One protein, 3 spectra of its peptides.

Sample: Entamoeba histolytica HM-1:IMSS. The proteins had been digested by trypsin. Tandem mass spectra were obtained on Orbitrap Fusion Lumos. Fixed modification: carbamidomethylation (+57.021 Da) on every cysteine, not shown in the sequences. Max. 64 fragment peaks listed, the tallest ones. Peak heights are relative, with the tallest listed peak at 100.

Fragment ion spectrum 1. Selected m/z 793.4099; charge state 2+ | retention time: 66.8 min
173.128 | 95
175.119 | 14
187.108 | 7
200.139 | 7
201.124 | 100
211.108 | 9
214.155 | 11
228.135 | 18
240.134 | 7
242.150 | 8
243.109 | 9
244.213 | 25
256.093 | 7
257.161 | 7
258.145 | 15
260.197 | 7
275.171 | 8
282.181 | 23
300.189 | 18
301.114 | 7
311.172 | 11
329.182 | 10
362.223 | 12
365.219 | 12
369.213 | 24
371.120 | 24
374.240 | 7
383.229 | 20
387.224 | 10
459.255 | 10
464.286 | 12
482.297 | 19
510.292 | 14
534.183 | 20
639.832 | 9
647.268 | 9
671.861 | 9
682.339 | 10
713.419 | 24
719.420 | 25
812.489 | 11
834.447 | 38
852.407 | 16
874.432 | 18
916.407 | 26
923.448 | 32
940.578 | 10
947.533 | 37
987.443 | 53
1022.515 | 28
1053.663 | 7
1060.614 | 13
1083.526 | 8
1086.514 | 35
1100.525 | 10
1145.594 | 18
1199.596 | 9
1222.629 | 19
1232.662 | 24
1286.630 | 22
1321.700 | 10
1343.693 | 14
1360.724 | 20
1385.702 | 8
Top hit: TVVSLVASM[+15.9949]GDSYLK
Assignment confidence: 99%
Annotated peaks:
173.13 → a2
187.11 → internal VS
201.12 → b2
240.13 → internal VAS-H2O
258.15 → internal VAS
260.20 → y2
282.18 → b3-H2O
300.19 → b3
369.21 → b4-H2O
387.22 → b4
482.30 → b5-H2O
510.29 → y4
682.34 → y6
852.41 → y8-CH4SO
916.41 → y8
923.45 → y9-CH4SO
987.44 → y9
1022.52 → y10-CH4SO
1086.51 → y10
1199.60 → y11
1222.63 → y12-CH4SO
1286.63 → y12
1321.70 → y13-CH4SO
1385.70 → y13

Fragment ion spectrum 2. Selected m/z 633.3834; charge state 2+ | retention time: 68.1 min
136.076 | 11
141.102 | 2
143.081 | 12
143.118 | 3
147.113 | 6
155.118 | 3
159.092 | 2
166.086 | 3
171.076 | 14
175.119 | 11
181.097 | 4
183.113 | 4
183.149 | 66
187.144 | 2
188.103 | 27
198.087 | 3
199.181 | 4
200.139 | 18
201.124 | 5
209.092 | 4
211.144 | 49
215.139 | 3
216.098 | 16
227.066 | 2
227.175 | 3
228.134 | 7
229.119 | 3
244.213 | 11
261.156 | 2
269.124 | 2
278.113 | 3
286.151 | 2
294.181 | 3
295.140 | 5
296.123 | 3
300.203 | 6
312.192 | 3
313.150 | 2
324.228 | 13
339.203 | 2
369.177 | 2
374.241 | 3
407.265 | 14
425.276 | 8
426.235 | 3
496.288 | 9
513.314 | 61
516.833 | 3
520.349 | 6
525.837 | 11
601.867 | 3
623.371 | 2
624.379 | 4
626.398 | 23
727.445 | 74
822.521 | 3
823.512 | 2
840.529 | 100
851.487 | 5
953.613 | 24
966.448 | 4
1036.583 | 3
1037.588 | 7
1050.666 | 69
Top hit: NTPILTIPLQR
Assignment confidence: 99%
Annotated peaks:
175.12 → y1
183.15 → internal PI-CO
187.14 → internal LT-CO
188.10 → a2
198.09 → b2-H2O
199.18 → internal IL-CO
211.14 → internal PI
215.14 → internal LT
216.10 → b2
227.18 → internal IL
286.15 → y2-NH3
294.18 → internal TPI-H2O
295.14 → b3-H2O
296.12 → b3-NH3
312.19 → internal TPI
313.15 → b3
324.23 → internal PIL
339.20 → internal PLQ
425.28 → internal TPIL
426.24 → b4
496.29 → y4-NH3
513.31 → y4
516.83 → y9-H2O^2
525.84 → y9^2
624.38 → parent-H2O^2
626.40 → y5
727.45 → y6
822.52 → y7-H2O
840.53 → y7
953.61 → y8
1050.67 → y9

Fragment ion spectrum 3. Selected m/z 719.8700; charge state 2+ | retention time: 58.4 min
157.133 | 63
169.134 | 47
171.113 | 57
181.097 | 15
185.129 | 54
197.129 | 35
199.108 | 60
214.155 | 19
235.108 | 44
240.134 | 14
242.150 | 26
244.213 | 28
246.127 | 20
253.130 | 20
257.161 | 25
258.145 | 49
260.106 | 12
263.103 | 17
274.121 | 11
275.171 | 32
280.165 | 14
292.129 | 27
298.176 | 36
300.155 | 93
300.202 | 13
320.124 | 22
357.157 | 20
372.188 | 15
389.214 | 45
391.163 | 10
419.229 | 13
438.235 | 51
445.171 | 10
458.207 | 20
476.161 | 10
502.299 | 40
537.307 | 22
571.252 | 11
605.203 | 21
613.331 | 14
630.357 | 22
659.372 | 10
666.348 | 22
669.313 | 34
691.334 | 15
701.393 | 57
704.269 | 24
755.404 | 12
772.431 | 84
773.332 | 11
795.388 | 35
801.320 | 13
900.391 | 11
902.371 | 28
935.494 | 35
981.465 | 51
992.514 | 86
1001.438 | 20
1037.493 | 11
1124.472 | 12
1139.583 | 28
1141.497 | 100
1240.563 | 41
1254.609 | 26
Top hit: LADFGYAAQLNQK
Assignment confidence: 99%
Annotated peaks:
157.13 → a2
185.13 → b2
257.16 → y2-H2O
258.15 → y2-NH3
275.17 → y2
292.13 → internal GYA
300.16 → b3
320.12 → internal DFG
372.19 → y3-NH3
389.21 → y3
391.16 → internal ADFG
502.30 → y4
613.33 → y5-NH3
630.36 → y5
701.39 → y6
755.40 → y7-NH3
772.43 → y7
935.49 → y8
992.51 → y9
1139.58 → y10
1254.61 → y11
Further peaks fit a co-eluting peptide: TPVCWEEVYQK (2+), giving b2 199.11, b3 298.18, y3 438.24, b4 458.21, y5 666.35, b6 773.33, y6 795.39, b7 902.37, y7 981.47, b8 1001.44, y8 1141.50, y9 1240.56

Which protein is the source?
p21-activated kinase (EHI_148280, A0A8U0WPI5).

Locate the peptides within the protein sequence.
NTPILTIPLQR (25-35), TVVSLVASMGDSYLK (36-50), LADFGYAAQLNQK (331-343).

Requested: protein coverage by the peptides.
Coverage 8% (39/467 residues).